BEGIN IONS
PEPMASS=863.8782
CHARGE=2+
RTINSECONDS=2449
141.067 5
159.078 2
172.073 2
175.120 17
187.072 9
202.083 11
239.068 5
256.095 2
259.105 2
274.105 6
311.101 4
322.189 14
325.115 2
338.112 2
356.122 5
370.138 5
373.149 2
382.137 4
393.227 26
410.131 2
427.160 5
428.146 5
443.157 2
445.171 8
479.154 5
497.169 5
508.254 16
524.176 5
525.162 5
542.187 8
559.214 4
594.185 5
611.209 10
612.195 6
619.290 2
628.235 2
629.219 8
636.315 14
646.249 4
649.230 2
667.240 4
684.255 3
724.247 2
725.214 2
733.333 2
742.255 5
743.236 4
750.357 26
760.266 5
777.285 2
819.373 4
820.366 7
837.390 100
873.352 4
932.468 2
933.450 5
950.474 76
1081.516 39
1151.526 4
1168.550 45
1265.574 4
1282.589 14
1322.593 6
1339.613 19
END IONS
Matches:
#1 ADSNGNSMLSNQDAFR - very high
Elemental formula: C68H107N23O28S
Theoretical neutral mass: 1725.7377 Da
Error: +2.4 ppm
Matched intensity: 85%
Protein match: Differentially expressed in FDCP 6 homolog (DEF6, Q9H4E7)
Neutral mass: 1725.742 Da
Residues whose order the peaks leave open: A1-D2
Peak assignments: a2+ = 159.078, int NG = 172.073, y1+ = 175.120, b2+ = 187.072, int SN = 202.083, b3-H2O+ = 256.095, int SNG = 259.105, b3+ = 274.105, y2+ = 322.189, b4-H2O+ = 370.138, int SNGN = 373.149, y3+ = 393.227, b5-H2O+ = 427.160, b5-NH3+ = 428.146, b5+ = 445.171, y4+ = 508.254, b6-NH3+ = 542.187, b6+ = 559.214, y5-NH3+ = 619.290, b7-H2O+ = 628.235, b7-NH3+ = 629.219, y5+ = 636.315, b7+ = 646.249, y6-NH3+ = 733.333, y6+ = 750.357, b8-NH3+ = 760.266, b8+ = 777.285, y7-H2O+ = 819.373, y7-NH3+ = 820.366, y7+ = 837.390, b9-NH3+ = 873.352, y8-H2O+ = 932.468, y8-NH3+ = 933.450, y8+ = 950.474, y9+ = 1081.516, y10-NH3+ = 1151.526, y10+ = 1168.550, y11-NH3+ = 1265.574, y11+ = 1282.589, y12-NH3+ = 1322.593, y12+ = 1339.613

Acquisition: The sample originates from Homo sapiens. Proteolytic enzyme: trypsin. Fragmentation type: HCD.